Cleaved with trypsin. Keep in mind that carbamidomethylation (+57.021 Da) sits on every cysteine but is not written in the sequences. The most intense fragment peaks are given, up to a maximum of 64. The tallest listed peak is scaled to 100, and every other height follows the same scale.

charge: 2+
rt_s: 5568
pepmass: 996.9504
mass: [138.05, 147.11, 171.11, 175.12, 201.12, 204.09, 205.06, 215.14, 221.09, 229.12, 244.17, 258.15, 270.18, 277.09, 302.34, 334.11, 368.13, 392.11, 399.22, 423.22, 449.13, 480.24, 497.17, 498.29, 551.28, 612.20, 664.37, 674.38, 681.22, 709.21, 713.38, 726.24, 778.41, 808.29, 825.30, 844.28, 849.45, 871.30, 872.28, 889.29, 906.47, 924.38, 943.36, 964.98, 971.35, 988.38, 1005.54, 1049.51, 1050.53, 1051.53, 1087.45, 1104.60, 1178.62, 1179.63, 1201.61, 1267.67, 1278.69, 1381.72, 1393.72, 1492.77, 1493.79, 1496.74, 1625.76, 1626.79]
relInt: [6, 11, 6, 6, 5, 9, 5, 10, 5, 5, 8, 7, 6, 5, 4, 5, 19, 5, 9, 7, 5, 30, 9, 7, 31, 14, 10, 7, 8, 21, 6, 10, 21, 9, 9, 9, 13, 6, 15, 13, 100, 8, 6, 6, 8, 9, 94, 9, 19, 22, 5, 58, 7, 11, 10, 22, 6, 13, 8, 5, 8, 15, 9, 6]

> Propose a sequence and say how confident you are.
* YGM(ox)EDNYVVGANIAGFEK [firm]

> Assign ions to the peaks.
{"y1": 147.11, "internal GM(ox)": 205.06, "b2": 221.09, "y2-H2O": 258.15, "internal M(ox)E": 277.09, "internal GM(ox)E": 334.11, "b3": 368.13, "internal M(ox)ED": 392.11, "y3": 423.22, "internal GM(ox)ED": 449.13, "y4": 480.24, "b4": 497.17, "y5": 551.28, "b5": 612.20, "y6": 664.37, "b6-NH3": 709.21, "b6": 726.24, "y7": 778.41, "b7-CH4SO": 825.30, "y8": 849.45, "b7-H2O": 871.30, "b7-NH3": 872.28, "b7": 889.29, "y9": 906.47, "b8-CH4SO": 924.38, "b8-NH3": 971.35, "b8": 988.38, "y10": 1005.54, "b9": 1087.45, "y11": 1104.60, "y12": 1267.67, "y13": 1381.72, "y14": 1496.74, "y15": 1625.76}

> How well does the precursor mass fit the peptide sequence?
Theory gives m/z 996.9540; the error is then -3.6 ppm.

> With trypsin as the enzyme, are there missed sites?
None present.